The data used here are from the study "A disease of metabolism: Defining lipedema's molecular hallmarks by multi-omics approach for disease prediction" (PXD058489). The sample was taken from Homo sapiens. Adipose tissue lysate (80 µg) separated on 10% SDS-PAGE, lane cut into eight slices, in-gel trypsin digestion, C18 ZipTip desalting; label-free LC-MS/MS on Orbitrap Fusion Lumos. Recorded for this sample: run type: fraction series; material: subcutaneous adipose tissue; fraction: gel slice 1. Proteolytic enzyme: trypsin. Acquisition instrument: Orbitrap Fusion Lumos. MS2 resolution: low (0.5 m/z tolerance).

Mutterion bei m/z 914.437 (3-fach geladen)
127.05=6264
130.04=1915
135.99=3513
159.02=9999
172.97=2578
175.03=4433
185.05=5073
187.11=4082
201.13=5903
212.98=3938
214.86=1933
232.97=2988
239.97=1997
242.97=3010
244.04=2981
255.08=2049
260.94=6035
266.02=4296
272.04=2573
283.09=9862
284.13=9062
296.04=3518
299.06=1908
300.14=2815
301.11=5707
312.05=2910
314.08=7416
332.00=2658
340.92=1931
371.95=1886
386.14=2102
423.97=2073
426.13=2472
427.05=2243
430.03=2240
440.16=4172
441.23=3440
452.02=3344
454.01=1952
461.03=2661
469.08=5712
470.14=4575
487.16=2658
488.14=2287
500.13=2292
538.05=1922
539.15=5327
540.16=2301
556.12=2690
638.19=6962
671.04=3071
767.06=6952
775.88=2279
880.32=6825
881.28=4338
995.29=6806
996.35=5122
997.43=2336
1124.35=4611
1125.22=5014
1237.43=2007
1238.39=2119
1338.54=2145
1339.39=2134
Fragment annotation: y1 175.03 | y2 312.05 | y3 440.16 | y4 539.15 | y5 638.19 | y6 767.06 | y7 880.32 | y8 995.29 | y9 1124.35 | y10 1237.43 | y11 1338.54 | y13(2+) 775.88 | b1 172.97 | b2 301.11 | b3 487.16 | b5 671.04 | b3-H2O 469.08 | imm. W 159.02 | y4 isotope 540.16 | y7 isotope 881.28 | y8 isotope 996.35 | y11 isotope 1339.39
Match: [Carbamyl]-EKWLAEMEMPDTLEDLEVVQHR
Chance of being right: 0.80
Not ruled out: EK[Carbamyl]WLAEMEMPDTLEDLEVVQHR (0.10)
Too few site-determining ions to place the modification firmly.
Source protein: Spectrin beta chain, erythrocytic (SPTB, P11277)